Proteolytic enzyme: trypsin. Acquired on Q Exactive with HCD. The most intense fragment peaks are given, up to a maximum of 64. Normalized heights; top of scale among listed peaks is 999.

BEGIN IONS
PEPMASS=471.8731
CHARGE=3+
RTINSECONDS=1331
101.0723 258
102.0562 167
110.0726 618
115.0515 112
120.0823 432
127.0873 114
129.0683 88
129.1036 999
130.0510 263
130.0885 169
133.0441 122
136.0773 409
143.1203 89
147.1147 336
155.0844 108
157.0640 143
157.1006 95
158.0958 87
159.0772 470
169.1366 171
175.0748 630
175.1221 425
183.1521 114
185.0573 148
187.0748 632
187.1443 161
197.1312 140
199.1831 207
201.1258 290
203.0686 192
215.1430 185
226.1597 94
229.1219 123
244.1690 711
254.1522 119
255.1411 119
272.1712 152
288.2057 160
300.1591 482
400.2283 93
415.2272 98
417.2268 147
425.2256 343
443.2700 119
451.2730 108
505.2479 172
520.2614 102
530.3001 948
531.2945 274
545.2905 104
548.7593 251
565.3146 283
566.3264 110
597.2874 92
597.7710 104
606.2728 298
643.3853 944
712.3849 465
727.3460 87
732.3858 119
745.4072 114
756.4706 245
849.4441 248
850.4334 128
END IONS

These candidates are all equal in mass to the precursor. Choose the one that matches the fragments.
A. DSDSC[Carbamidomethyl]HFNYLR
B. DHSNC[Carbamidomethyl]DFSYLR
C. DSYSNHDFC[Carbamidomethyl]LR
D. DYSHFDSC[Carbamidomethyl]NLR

It is A, DSDSC[Carbamidomethyl]HFNYLR. Matches (b and y ions) = 10 for A, 3 for B, 4 for C and 2 for D.

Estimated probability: 0.99
Identified fragments:
- imm(H), 110.0726
- imm(F), 120.0823
- imm(C(cam)), 133.0441
- imm(Y), 136.0773
- y1-NH3, 158.0958
- a2, 175.0748
- y1, 175.1221
- b2-H2O, 185.0573
- b2, 203.0686
- y2, 288.2057
- y6(2+), 425.2256
- y3, 451.2730
- y8(2+), 548.7593
- y4, 565.3146
- y9(2+), 606.2728
- y5, 712.3849
- y6, 849.4441